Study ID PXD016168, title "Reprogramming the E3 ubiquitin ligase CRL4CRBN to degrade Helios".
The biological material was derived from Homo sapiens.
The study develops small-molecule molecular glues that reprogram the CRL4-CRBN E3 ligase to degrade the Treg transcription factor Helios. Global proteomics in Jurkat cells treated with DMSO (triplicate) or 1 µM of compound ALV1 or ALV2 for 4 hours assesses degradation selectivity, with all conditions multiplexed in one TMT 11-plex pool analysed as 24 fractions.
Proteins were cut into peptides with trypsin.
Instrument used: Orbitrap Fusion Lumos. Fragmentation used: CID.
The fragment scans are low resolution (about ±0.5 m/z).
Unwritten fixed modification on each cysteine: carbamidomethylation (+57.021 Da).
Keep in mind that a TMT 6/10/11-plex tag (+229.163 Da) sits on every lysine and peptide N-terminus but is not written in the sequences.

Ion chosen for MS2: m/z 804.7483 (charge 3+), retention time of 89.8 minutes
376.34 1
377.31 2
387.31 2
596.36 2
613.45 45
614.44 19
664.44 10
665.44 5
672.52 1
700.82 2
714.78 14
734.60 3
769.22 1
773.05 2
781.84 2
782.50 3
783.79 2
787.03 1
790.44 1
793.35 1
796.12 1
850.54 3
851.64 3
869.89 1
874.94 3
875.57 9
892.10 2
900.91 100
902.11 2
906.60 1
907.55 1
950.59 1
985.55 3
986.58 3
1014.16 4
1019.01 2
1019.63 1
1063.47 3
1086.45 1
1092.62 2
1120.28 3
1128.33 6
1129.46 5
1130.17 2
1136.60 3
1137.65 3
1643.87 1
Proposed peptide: FATDGEGYKPCDPQ[Deamidated]VIR
Assignment confidence: 95%
Also possible: nothing close
Calculated monoisotopic mass: 2411.2197 Da
Bonds covered: 6 of 16
Species: Homo sapiens
Precursor neutral mass: 2411.223 Da
Residues whose order the peaks leave open: A2-D4, G5-E6, G7-K9, P10-D12, P13-Q14, V15-R17
Fragment ions: y3+ at 387.31 | y5+ at 613.45 | y8+ at 985.55 | y13++ at 874.94 | b1+ at 377.31 | b4+ at 664.44 | b6+ at 850.54 | b9++ at 714.78 | b12++ at 900.91 | y5+ M+1 at 614.44 | b4+ M+1 at 665.44